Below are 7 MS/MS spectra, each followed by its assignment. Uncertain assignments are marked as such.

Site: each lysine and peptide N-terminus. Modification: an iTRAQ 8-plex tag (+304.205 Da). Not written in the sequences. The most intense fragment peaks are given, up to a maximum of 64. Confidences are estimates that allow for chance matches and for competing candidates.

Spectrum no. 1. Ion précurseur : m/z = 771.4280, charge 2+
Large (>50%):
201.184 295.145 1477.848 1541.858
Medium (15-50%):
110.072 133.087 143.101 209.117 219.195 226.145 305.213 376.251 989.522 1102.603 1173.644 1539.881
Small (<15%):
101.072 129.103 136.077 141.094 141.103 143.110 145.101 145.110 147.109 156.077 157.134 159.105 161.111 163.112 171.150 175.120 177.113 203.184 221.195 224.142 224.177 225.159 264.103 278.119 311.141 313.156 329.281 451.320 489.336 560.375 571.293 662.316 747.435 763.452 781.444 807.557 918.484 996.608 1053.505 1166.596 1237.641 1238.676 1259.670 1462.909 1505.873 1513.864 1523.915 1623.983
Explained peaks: no assignments
Matches: unidentified

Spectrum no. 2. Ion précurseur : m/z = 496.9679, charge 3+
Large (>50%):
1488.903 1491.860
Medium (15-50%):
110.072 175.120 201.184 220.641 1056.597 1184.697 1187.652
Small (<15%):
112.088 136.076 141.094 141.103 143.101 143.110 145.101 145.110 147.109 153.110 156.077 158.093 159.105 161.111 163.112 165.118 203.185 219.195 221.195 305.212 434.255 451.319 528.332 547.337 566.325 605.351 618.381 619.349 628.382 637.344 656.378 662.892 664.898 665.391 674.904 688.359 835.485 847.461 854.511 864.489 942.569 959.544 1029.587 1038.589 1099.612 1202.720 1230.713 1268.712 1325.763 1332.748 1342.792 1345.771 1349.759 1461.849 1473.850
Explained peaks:
- precursor, 1488.903
- b1, 434.255
- imm. Y, 136.076
- cleaved tag, 305.212
- y1, 451.319
- b2, 547.337
- b5-18, 864.489
- imm. R-17, 112.088
- b6, 1038.589
- y5, 942.569
- y6(2+), 528.332
- b3, 618.381
- y4-17, 854.511
Matches: {"EIATYRK": "tentative"}

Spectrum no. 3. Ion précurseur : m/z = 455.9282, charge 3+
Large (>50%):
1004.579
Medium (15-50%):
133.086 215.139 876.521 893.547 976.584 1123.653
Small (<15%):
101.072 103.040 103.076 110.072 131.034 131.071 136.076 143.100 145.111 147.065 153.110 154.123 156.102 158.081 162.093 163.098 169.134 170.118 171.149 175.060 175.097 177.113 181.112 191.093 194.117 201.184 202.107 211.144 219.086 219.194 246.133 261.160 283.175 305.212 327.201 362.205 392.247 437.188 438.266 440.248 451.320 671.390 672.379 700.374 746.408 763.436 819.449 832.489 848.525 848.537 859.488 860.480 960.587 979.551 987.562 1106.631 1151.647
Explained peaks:
- b7, 1004.579
- y2, 215.139
- a7, 976.584
- a8, 1123.653
- b6, 876.521
- b8, 1151.647
- a6, 848.525
- imm. Q, 101.072
- b5, 763.436
- b5-17, 746.408
- cleaved tag, 305.212
- b7-17, 987.562
- y3, 362.205
- b1, 392.247
- b6-17, 859.488
Matches: {"SSRAGLQFPV": "firm"}
Modifications: only the fixed ones; Precursor error: -6.7 ppm; Cleavages seen: 5 of 9

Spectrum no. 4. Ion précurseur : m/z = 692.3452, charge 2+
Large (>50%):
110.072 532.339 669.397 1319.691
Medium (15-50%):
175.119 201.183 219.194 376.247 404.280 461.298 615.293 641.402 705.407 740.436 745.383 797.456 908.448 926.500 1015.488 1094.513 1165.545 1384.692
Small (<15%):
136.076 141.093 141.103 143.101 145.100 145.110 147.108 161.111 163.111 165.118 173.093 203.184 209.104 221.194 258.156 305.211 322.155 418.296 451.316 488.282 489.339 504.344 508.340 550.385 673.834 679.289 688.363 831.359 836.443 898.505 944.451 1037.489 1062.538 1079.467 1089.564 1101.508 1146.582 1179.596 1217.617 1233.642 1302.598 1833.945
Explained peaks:
- y5-64, 615.293
- b4, 705.407
- y1, 175.119
- b1, 376.247
- cleaved tag, 305.211
- y2-64, 258.156
- y8-64, 944.451
- y5, 679.289
- b5, 836.443
- b7, 1062.538
- b2, 489.339
- y2, 322.155
Matches: {"ALTDMPQ[+0.9840]M[+15.9949]R": "fair"}

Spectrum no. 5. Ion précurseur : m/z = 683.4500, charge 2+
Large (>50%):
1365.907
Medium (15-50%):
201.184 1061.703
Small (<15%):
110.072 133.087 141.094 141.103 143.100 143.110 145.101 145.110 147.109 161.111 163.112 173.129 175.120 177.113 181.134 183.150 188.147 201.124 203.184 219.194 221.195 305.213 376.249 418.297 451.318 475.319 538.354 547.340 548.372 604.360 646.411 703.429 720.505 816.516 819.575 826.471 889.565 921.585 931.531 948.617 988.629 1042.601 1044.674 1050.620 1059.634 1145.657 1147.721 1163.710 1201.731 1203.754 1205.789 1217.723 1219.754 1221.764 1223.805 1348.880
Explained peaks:
- b1, 418.297
- b5, 816.516
- cleaved tag, 305.213
- b3, 604.360
- y1, 451.318
- b2, 547.340
Matches: {"IEGLVVK": "fair"}

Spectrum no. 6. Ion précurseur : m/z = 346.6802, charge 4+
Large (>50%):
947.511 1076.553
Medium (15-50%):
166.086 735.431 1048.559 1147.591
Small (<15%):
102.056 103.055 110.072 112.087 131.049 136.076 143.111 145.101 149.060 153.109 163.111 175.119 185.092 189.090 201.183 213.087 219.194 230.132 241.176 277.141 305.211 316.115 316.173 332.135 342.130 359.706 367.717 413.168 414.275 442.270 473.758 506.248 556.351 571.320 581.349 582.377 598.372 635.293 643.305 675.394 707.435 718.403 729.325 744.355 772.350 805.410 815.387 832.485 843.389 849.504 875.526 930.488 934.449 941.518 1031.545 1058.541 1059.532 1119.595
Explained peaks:
- b5, 947.511
- b6, 1076.553
- b3, 735.431
- a6, 1048.559
- y1, 166.086
- b7, 1147.591
- b2, 598.372
- imm. H, 110.072
- a3, 707.435
- int. PD, 213.087
- b5-17, 930.488
- a7, 1119.595
- int. PDE, 342.130
- b6-17, 1059.532
- int. PDEA, 413.168
- b6-18, 1058.541
- b4, 832.485
- b1, 442.270
- int. RHPD, 506.248
- b3-17(2+), 359.706
- imm. E, 102.056
- b2-17, 581.349
- int. DEA, 316.115
- a1, 414.275
- int. PD-28, 185.092
- b3-17, 718.403
- imm. R-17, 112.087
- cleaved tag, 305.211
Matches: {"HRHPDEAAF": "firm"}
Modifications: only the fixed ones; Precursor error: -5.8 ppm; Cleavages seen: 8 of 8; Protein: Fibrinogen alpha chain (FGA, P02671); Position in protein: 511-519

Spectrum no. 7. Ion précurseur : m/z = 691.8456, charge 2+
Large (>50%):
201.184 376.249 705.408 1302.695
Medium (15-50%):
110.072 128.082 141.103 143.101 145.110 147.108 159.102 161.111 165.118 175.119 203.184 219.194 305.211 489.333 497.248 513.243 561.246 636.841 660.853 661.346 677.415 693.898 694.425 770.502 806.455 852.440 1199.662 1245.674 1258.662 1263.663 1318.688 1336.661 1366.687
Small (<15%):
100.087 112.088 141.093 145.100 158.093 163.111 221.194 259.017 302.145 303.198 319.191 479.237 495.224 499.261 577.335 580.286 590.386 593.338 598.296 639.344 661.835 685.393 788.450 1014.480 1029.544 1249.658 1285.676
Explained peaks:
- b1, 376.249
- b4, 705.408
- y1, 175.119
- b2, 489.333
- a4, 677.415
- cleaved tag, 305.211
- b5, 852.440
- b5-64, 788.450
- imm. R-17, 112.088
- b3, 590.386
- y1-17, 158.093
- y8-18(2+), 495.224
Matches: {"ALTDM[+15.9949]PQMR": "good"}
Modifications: oxidation on M5; Precursor error: -16.9 ppm; Cleavages seen: 6 of 8; Protein: Fibrinogen alpha chain (FGA, P02671); Position in protein: 250-258

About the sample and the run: This one is from Homo sapiens. Enzymatic digestion was performed using trypsin. Instrument = Q Exactive. Fragment peaks have been charge-reduced to 1+ wherever their charge could be determined.